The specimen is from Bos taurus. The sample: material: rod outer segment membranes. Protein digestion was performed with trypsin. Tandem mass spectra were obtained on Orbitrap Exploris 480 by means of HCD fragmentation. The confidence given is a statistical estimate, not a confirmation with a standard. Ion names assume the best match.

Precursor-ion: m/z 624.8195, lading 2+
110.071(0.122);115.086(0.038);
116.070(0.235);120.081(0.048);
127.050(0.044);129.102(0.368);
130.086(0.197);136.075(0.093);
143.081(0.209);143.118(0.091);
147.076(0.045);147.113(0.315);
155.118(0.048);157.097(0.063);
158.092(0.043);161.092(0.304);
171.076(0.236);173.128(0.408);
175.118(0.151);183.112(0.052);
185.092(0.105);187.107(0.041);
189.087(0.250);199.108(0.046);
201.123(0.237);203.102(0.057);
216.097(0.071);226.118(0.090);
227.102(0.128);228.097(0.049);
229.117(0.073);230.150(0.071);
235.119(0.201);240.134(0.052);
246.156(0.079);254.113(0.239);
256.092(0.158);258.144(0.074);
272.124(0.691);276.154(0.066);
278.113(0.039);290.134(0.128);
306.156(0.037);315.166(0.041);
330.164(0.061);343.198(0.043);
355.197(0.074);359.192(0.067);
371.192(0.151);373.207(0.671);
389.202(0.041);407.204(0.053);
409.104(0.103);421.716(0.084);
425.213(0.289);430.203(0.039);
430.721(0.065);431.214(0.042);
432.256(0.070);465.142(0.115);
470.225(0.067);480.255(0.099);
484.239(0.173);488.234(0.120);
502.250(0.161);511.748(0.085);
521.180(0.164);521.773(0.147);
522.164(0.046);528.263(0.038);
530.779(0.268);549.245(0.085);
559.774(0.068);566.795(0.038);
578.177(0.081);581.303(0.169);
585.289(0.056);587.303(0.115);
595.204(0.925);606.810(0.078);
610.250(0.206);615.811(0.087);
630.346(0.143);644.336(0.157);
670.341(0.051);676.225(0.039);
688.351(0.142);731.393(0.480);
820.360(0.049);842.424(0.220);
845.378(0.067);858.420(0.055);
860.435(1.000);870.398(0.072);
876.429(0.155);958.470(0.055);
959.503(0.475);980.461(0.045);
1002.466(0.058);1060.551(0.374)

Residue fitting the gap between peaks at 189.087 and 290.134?
Measured gap 101.047 versus residue mass 101.048: a match to threonine (T).

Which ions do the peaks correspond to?
y1	147.113
y2	276.154
y3	373.207
y4	502.250
y5	630.346
y6	731.393
y7	860.435
y7^2+	430.721
y8	959.503
y8^2+	480.255
y9	1060.551
y9^2+	530.779
y10^2+	581.303
b2	189.087
b3	290.134
b4	389.202
b8	876.429
y1-18	129.102
y1-17	130.086
y2-18	258.144
y3-18	355.197
y4-18	484.239
y7-18	842.424
y7-18^2+	421.716
y9-18^2+	521.773
b2-18	171.076
b3-18	272.124
b4-18	371.192
b8-18	858.420
b8-17^2+	430.203
a2	161.092
prec-18^2+	615.811
internal TV-28	173.128
internal TV-18	183.112
internal TT-18	185.092
internal EP-28	199.108
internal TV	201.123
internal TT	203.102
internal EP	227.102
internal VE	229.117
internal TK	230.150
internal TVE	330.164
internal ETK	359.192
internal TTVE	431.214
internal ETKE	488.234

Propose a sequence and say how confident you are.
STTVETKEPEK, 0.99

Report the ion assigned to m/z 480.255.
The ion at m/z 480.255 is y8^2+, corresponding to the last 8 residues (VETKEPEK), charge 2+.

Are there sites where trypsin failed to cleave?
The sequence shows 1: after K7.

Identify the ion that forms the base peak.
That peak, m/z 860.435, is y7: the last 7 residues (ETKEPEK), charge 1+.